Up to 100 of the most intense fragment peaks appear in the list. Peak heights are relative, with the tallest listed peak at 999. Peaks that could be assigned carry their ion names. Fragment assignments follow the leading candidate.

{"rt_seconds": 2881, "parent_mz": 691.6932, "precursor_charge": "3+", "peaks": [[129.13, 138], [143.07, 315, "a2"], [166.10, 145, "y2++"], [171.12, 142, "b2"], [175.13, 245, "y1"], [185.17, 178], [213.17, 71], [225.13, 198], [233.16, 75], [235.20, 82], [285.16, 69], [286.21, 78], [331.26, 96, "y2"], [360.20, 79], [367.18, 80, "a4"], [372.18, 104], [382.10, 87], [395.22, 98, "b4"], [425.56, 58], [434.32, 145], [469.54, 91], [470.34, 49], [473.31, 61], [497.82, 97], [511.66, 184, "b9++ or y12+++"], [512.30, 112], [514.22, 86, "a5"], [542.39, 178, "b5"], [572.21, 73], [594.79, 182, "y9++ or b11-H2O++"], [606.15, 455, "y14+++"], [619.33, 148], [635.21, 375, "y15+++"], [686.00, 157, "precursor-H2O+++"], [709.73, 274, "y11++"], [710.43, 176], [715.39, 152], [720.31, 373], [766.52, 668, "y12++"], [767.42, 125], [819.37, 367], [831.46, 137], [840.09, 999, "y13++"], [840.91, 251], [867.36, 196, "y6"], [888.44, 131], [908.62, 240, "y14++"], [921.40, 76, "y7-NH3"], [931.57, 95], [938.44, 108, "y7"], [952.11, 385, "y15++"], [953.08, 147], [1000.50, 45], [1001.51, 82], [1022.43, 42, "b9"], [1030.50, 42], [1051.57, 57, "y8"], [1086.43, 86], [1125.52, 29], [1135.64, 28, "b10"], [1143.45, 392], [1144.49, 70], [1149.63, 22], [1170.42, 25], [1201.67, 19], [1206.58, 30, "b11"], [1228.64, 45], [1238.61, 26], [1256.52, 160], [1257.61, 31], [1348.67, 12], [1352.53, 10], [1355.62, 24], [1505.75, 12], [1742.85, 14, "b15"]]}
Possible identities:
- GISHFITEHIAPFYERR | 99%
Modified residues: none
Elemental formula: C96H141N27O25
Theoretical neutral mass: 2072.0592 Da
Precursor error: -0.7 ppm
Intensity explained: 54%
Cleavages seen: 10 of 16
Neutral mass: 2072.058 Da
Residues the ladder does not order: G1-I2, T7-H9, P12-E15

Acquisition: The proteins were cleaved with trypsin. Note that the data were acquired on Orbitrap Fusion with HCD fragmentation. Low-resolution MS/MS; allow 0.5 m/z on fragment masses.